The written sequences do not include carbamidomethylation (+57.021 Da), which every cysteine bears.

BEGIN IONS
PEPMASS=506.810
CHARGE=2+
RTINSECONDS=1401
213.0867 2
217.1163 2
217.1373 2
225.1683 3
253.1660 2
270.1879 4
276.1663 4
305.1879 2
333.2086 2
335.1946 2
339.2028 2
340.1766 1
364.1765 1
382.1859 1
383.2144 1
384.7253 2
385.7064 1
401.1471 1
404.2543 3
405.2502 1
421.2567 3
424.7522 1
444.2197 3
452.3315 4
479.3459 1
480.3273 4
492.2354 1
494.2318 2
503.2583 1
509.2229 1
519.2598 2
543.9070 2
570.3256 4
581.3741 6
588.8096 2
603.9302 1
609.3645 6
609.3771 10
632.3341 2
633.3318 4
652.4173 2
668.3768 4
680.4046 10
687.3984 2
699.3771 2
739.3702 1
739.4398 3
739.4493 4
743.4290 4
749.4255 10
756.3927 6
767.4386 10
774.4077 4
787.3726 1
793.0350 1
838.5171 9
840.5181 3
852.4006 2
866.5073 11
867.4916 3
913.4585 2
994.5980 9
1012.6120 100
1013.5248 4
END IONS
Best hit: RIPIEASVK
P(correct): 0.99
PTMs: none
Molecular formula: C45H81N13O13
Monoisotopic mass: 1011.6077 Da
Intensity explained: 63%
Species: Caulobacter vibrioides
Neutral mass: 1011.605 Da
Order not shown by the fragments: R1-I2, P3-I4
Peak identities:
| m/z | ion |
|---|---|
| 333.2086 | y3 |
| 404.2543 | y4 |
| 743.4290 | y7 |
| 270.1879 | b2 |
| 480.3273 | b4 |
| 609.3771 | b5 |
| 305.1879 | b5++ |
| 680.4046 | b6 |
| 767.4386 | b7 |
| 866.5073 | b8 |
| 253.1660 | b2-NH3 |
| 749.4255 | b7-H2O |
| 424.7522 | b8-H2O++ |
| 452.3315 | a4 |
| 581.3741 | a5 |
| 739.4398 | a7 |
| 838.5171 | a8 |
| 1012.6120 | precursor |

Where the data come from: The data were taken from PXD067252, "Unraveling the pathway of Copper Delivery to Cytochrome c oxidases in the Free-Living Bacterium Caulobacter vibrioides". The biological source of the sample is Caulobacter vibrioides NA1000. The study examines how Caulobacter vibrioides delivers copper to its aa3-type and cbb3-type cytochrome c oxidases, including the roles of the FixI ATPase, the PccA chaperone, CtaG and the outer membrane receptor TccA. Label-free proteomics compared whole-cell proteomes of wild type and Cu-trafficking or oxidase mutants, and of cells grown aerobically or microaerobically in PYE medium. Conditions of this sample: strain: NA1000; material: whole cells. Protein cleavage by trypsin. Measured on timsTOF Pro.